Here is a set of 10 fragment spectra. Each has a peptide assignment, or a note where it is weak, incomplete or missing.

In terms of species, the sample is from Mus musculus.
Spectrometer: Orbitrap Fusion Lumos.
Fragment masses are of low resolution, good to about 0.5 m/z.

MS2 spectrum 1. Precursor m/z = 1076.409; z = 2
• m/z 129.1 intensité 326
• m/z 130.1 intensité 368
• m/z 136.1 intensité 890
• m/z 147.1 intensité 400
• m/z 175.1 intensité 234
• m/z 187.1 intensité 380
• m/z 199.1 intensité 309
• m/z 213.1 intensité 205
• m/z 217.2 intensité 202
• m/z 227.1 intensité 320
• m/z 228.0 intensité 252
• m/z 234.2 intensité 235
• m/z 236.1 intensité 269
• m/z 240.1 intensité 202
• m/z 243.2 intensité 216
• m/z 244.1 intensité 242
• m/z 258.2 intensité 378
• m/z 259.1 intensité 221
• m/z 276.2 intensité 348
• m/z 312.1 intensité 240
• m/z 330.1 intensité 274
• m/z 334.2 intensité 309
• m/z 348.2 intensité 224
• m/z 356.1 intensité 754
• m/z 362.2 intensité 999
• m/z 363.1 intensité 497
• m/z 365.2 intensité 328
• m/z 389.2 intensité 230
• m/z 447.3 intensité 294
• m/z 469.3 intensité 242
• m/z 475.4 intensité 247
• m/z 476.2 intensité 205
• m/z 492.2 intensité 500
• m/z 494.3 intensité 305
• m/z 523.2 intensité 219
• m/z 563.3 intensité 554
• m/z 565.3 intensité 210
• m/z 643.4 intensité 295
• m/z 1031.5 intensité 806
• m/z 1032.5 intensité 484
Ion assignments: none
Shortlist: not identified

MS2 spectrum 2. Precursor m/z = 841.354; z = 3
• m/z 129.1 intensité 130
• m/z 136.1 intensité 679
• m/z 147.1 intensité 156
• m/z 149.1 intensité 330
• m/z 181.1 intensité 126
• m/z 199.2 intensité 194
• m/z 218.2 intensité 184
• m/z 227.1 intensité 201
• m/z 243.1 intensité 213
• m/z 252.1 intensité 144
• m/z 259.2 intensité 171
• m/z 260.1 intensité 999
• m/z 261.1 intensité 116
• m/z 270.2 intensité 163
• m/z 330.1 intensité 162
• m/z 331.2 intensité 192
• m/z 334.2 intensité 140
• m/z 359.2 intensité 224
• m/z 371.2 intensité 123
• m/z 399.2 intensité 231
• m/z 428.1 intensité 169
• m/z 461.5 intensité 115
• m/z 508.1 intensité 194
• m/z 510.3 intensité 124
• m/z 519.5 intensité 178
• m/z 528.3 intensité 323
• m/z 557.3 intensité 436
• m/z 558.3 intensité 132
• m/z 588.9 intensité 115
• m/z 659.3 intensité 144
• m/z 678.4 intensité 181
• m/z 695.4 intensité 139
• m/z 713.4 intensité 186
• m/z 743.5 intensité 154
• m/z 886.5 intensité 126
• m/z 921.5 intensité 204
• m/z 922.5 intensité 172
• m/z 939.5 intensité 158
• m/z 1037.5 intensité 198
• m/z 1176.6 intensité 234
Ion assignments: none
Shortlist: unassigned

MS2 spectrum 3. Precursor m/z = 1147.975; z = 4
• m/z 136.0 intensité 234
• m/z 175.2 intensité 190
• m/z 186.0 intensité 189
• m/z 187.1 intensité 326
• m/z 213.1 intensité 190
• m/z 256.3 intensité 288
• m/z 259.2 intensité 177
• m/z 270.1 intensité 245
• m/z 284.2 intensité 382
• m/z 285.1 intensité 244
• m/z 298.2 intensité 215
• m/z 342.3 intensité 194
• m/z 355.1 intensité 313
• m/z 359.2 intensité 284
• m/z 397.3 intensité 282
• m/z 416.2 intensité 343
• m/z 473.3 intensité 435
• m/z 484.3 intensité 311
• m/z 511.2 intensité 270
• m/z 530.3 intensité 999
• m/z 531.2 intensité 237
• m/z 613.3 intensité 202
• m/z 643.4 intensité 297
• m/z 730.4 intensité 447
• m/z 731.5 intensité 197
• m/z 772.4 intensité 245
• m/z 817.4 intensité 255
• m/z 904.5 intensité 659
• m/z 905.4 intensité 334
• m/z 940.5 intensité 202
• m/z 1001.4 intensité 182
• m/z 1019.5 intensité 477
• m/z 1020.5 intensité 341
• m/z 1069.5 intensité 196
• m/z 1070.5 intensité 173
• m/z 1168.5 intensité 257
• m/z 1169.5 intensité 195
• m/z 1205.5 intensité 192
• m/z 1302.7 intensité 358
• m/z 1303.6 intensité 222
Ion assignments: none
Shortlist: none found

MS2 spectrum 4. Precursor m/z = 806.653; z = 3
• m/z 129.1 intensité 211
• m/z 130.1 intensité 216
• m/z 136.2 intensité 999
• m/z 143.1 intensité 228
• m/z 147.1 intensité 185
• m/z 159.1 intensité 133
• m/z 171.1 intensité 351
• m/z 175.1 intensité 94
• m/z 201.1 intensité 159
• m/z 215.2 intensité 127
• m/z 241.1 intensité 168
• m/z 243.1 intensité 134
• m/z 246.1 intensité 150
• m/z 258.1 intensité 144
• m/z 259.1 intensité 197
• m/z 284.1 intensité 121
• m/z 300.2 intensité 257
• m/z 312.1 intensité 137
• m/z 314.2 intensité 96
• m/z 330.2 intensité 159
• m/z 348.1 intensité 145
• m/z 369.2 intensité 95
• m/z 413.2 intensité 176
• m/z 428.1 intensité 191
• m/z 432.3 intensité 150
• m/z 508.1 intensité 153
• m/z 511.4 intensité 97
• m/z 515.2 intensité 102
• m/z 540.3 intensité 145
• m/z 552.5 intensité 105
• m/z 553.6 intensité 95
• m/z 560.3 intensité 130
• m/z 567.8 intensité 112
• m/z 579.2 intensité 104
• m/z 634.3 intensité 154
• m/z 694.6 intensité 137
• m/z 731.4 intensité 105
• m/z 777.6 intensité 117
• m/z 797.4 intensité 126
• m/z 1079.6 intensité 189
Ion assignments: none
Shortlist: no reliable match

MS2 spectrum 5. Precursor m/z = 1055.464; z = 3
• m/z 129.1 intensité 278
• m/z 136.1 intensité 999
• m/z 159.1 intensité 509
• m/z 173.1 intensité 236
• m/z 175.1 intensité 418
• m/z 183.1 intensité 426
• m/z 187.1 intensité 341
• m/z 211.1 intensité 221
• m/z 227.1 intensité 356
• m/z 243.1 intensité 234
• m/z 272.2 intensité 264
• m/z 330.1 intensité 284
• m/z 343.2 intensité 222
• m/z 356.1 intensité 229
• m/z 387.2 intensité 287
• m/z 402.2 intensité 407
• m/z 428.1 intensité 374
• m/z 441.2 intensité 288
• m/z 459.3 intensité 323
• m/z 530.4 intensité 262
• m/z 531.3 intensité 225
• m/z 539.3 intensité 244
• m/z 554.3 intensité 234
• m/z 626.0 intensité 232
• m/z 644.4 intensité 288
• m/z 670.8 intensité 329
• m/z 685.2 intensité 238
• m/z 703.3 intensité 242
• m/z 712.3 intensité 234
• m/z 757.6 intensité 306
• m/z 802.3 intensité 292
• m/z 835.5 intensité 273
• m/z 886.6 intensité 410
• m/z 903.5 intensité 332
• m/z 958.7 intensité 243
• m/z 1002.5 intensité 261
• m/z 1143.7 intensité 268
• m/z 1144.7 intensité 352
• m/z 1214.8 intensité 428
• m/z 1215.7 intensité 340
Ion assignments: none
Shortlist: unidentified

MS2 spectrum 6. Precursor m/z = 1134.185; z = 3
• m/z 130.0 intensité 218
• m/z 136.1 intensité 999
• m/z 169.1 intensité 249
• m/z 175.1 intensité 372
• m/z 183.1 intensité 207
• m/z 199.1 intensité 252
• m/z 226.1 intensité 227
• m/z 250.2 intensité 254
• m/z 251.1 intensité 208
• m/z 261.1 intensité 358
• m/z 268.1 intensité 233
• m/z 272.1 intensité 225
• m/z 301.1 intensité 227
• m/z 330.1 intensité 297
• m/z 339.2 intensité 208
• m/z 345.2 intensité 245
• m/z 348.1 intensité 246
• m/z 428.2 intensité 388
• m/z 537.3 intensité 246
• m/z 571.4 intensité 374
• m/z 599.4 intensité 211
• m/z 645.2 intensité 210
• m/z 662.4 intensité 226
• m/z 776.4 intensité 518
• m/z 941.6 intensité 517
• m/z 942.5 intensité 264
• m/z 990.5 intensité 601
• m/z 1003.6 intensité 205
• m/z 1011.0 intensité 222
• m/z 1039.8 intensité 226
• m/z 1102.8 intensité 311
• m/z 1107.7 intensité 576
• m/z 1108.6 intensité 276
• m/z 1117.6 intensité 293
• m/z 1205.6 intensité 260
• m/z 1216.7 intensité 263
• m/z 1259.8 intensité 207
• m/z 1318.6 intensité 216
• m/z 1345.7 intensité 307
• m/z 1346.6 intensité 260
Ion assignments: none
Shortlist: unknown

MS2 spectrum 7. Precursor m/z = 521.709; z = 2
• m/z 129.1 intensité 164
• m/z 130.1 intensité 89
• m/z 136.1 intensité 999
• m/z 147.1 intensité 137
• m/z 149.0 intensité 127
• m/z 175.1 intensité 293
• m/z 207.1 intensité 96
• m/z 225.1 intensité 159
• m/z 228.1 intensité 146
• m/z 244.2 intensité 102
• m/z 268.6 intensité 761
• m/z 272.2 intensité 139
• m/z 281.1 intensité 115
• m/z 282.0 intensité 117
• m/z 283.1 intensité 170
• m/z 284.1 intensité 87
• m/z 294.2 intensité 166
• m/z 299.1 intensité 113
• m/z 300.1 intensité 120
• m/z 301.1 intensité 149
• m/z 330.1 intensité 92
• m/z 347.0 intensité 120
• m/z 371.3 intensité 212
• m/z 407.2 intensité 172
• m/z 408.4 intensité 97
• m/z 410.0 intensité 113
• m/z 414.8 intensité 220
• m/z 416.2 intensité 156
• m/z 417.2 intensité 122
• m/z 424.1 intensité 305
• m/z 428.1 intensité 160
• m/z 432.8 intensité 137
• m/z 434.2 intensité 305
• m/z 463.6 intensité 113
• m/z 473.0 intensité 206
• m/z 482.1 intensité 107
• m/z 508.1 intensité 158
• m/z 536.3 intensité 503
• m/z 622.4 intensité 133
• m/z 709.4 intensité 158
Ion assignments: none
Shortlist: none found

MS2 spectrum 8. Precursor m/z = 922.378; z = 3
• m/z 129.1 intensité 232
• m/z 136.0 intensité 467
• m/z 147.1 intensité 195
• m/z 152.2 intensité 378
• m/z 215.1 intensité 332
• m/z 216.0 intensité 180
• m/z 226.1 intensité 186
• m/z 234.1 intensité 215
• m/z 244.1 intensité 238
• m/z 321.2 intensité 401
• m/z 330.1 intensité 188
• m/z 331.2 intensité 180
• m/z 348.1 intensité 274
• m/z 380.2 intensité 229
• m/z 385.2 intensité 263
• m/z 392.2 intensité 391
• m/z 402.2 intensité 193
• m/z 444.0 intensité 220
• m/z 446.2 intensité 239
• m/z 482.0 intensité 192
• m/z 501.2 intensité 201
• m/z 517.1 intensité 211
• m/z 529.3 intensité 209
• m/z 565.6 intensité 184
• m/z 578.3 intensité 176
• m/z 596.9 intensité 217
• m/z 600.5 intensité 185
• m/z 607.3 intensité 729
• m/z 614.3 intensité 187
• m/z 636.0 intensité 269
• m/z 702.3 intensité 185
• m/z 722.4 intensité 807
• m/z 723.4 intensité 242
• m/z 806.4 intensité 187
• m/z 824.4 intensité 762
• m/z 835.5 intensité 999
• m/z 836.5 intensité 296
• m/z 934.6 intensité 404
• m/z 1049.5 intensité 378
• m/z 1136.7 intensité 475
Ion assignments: none
Shortlist: unidentified

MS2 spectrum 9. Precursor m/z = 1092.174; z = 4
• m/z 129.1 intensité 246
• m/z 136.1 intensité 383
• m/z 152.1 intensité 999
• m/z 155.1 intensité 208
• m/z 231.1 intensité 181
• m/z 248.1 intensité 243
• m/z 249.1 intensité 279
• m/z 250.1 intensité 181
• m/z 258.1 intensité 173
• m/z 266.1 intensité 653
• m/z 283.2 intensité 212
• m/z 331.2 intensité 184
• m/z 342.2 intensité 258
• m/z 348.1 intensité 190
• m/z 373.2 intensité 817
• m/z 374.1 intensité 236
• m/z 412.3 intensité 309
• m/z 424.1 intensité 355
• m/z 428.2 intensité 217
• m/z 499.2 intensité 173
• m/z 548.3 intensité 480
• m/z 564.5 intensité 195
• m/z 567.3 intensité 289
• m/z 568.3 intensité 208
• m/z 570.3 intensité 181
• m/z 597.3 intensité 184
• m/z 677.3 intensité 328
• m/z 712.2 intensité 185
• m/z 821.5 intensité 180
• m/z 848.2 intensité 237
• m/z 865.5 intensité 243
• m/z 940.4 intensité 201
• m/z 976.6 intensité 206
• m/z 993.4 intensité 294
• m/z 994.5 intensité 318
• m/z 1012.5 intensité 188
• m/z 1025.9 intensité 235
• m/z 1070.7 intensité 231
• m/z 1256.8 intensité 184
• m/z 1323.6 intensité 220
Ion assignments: none
Shortlist: no reliable match

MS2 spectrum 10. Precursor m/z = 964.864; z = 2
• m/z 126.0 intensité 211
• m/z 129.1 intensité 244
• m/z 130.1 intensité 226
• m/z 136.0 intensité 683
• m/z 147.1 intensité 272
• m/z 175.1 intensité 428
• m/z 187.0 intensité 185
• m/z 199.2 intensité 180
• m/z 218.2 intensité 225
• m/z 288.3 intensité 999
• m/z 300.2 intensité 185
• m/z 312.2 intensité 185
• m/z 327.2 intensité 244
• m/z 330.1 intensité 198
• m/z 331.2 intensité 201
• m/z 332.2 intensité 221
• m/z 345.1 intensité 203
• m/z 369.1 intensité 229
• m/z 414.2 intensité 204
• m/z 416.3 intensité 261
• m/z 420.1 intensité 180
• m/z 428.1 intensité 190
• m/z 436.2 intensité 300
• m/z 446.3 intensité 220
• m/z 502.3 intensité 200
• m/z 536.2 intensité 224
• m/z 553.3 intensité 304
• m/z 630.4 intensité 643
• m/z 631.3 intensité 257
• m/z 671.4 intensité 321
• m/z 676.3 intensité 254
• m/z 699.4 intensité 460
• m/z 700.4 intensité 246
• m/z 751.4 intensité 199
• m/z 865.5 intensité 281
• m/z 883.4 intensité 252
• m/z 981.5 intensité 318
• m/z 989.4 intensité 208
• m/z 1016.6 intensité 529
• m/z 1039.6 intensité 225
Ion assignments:
630.4,y6
699.4,y7-H3PO4
175.1,a2
981.5,y9
147.1,y1
631.3,y6 iso1
676.3,b6-H2O
883.4,y9-H3PO4
700.4,y7-H3PO4 iso1
129.1,y1-H2O
218.2,y2
332.2,b3-H2O
446.3,y4
331.2,y3
Shortlist:
  DSFSQESS[+79.9663]PSS[+79.9663]PSDLAK - 0.30
  DS[+79.9663]FSQESSPSS[+79.9663]PSDLAK - 0.15
  DSFS[+79.9663]QESSPSS[+79.9663]PSDLAK - 0.15
  DSFSQES[+79.9663]SPSS[+79.9663]PSDLAK - 0.10
Too few site-determining ions to place the modification firmly.